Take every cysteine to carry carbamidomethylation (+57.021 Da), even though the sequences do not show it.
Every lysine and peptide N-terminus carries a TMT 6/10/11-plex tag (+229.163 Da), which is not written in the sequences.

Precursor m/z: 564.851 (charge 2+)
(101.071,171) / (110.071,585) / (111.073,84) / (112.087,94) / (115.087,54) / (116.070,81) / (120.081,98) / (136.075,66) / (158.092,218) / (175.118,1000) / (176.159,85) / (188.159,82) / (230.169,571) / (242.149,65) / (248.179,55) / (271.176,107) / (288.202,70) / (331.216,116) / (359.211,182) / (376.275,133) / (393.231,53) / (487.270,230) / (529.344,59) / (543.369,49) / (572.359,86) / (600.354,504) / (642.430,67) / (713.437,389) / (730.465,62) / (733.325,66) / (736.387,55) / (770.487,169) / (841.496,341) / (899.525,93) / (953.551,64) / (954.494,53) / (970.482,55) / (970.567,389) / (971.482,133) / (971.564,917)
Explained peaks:
175.118	y1
230.169	tag ion
600.354	b3
713.437	b4
841.496	b5
487.270	b2
158.092	y1-NH3
359.211	b1
101.071	imm Q
770.487	y6
331.216	a1
271.176	y2-NH3
112.087	imm R-NH3
572.359	a3
288.202	y2
642.430	y5
242.149	QL internal
529.344	y4
Peptide matches:
1. EQLLQIR - 99%
Modified residues: only the fixed ones; Share of listed intensity explained: 57%; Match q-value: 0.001; Source protein: FYVE-type domain-containing protein (NEMVEDRAFT_v1g240942, A7RVB5); Residues whose order the peaks leave open: none

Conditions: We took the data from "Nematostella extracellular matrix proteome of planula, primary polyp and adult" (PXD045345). The specimen is from Nematostella vectensis. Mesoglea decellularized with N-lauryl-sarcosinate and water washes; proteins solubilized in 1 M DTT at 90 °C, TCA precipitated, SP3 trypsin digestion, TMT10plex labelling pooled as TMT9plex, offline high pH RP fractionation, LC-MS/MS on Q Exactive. Experimental condition: material: decellularized mesoglea (extracellular matrix). Protease for the digest: trypsin. Instrument = Q Exactive.